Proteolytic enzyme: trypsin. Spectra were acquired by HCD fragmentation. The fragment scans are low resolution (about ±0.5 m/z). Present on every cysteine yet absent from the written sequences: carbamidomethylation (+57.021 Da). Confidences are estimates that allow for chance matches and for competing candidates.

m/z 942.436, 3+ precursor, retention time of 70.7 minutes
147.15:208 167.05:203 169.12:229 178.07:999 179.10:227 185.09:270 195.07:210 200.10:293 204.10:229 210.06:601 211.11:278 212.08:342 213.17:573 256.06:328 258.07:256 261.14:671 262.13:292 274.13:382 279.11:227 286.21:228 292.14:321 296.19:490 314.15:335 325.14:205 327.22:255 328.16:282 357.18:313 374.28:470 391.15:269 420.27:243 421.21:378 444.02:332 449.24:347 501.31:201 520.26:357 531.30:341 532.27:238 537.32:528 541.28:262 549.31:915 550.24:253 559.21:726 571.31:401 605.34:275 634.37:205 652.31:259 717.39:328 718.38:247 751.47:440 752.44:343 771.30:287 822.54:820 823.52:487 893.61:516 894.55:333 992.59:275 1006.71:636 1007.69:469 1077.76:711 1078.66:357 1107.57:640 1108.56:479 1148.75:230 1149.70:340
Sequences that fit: {"AGYKEPACDDPDTEQAALAAVDYINK": "very high, 99%"}
Formula: C121H185N31O45S
Explained intensity: 45%
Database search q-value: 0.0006
Precursor neutral mass: 2824.286 Da
Stretches of unproven order: A1-Y3, P6-A7, C8-D9, P11-Q15
Peak annotations: y1 147.15, y2 261.14, b3 292.14, y3 374.28, b4 420.27, y4 537.32, b5 549.31, b5 13C 550.24, y5-H2O 634.37, y5 652.31, b7 717.39, y6 751.47, y7 822.54, y7 13C 823.52, y8 893.61, y8 13C 894.55, b9 992.59, y9 1006.71, y9 13C 1007.69, y10 1077.76, y10 13C 1078.66, b10 1107.57, b10 13C 1108.56, y11 1148.75